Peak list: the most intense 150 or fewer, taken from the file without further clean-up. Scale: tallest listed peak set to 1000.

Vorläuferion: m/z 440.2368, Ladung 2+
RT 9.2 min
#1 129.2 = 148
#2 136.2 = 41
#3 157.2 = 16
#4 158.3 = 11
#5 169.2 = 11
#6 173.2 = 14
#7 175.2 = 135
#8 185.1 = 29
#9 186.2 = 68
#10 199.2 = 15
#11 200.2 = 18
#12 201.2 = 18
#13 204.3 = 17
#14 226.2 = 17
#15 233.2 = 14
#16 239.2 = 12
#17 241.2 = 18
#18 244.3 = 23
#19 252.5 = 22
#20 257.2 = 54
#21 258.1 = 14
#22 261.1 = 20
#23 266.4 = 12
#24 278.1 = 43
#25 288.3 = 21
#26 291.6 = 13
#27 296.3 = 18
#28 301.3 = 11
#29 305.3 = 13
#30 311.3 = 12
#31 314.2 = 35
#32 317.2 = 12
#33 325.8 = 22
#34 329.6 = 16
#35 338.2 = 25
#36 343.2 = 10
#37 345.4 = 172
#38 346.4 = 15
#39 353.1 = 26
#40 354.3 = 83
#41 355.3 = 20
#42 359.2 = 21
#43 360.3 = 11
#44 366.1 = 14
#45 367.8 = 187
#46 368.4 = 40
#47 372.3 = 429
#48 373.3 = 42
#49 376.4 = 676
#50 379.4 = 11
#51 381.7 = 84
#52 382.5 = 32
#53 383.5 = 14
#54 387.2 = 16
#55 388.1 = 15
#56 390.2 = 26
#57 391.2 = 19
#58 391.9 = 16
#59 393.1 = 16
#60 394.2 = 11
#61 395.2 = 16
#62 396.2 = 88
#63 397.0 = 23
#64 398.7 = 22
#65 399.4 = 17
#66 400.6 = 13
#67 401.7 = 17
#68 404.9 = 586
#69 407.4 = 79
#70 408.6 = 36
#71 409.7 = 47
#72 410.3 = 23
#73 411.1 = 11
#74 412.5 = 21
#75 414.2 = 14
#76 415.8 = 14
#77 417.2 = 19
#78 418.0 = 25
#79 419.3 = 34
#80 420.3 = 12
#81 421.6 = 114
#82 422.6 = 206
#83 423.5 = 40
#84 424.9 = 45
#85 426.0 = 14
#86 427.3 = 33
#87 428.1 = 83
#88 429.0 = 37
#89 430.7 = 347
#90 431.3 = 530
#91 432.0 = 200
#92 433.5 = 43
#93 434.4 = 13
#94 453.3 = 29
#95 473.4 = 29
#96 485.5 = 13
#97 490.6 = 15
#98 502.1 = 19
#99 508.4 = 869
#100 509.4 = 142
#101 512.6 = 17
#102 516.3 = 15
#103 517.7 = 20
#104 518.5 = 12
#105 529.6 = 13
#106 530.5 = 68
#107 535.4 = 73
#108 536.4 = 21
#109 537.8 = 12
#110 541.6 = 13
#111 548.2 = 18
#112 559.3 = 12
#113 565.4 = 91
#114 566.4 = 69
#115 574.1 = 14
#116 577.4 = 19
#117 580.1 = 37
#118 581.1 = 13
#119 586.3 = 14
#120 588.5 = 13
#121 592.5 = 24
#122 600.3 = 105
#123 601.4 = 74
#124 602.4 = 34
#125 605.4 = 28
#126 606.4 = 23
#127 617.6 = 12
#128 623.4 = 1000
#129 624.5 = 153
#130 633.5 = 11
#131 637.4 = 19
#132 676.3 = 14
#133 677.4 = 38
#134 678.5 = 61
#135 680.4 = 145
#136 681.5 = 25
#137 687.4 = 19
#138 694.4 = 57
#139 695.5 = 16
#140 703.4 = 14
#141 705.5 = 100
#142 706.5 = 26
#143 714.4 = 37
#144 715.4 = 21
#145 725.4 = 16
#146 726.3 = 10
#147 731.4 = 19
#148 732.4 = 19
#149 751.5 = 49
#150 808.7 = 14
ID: AGKDYGIR (secure)
Modifications: none
Elemental formula: C38H62N12O12
Error: -2.2 ppm
Intensity explained: 56%
Backbone bonds with an ion: 7 of 7
Order not fixed by the main ion series: none
Fragment ions:
623.4	y5
508.4	y4
376.4	y6^2+
404.9	y7^2+
431.3	prec-18^2+
372.3	b4
345.4	y3
624.5	y5 M+1
129.2	b2
509.4	y4 M+1
175.2	y1
705.5	b7
354.3	b4-18
535.4	b5
257.2	b3
751.5	y6
373.3	b4 M+1
136.2	immonium Y
605.4	y5-18
706.5	b7 M+1
592.5	b6
288.3	y2
536.4	b5 M+1

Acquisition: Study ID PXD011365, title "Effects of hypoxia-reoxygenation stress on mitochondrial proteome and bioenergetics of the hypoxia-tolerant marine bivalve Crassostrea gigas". Biological source: Magallana gigas. Digestion of the proteins employed trypsin. The peptide ions were fragmented by CID. Low-resolution MS/MS; allow 0.5 m/z on fragment masses.